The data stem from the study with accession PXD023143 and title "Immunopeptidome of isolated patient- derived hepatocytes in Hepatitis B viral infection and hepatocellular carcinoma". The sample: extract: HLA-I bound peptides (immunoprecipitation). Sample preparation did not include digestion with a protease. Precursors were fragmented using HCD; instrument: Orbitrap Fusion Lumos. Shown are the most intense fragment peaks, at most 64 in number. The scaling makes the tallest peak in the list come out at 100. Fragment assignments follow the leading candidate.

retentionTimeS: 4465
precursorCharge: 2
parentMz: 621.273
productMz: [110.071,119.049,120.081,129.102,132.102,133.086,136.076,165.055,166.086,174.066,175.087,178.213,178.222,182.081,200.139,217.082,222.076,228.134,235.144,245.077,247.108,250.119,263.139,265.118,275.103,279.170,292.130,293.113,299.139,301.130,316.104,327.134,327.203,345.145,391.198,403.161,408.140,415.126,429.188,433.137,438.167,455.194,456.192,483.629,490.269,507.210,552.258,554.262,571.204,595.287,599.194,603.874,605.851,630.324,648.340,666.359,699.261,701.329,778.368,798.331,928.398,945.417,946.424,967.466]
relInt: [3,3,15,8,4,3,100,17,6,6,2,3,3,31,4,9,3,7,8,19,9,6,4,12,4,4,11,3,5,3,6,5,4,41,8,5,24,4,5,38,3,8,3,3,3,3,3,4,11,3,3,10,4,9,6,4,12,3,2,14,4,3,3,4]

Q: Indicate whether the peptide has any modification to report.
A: No, none to report.

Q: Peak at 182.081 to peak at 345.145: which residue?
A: Subtraction gives 163.064, which matches the residue mass of tyrosine (Y) (163.063).

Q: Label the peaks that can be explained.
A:
m/z 182.08: y1
m/z 345.15: y2
m/z 245.08: b2
m/z 408.14: b3
m/z 571.20: b4
m/z 699.26: b5
m/z 798.33: b6
m/z 327.13: y2-H2O
m/z 217.08: a2
m/z 200.14: internal QV-CO
m/z 228.13: internal QV
m/z 235.14: internal VY-CO
m/z 263.14: internal VY
m/z 265.12: internal EY-CO
m/z 275.10: internal EY-H2O
m/z 292.13: internal YQ
m/z 293.11: internal EY
m/z 327.20: internal QVV
m/z 391.20: internal YQV
m/z 455.19: internal YYQ
m/z 490.27: internal YQVV
m/z 554.26: internal YYQV
m/z 136.08: Y immonium

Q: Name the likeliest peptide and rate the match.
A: DEYYQVVYY (very high)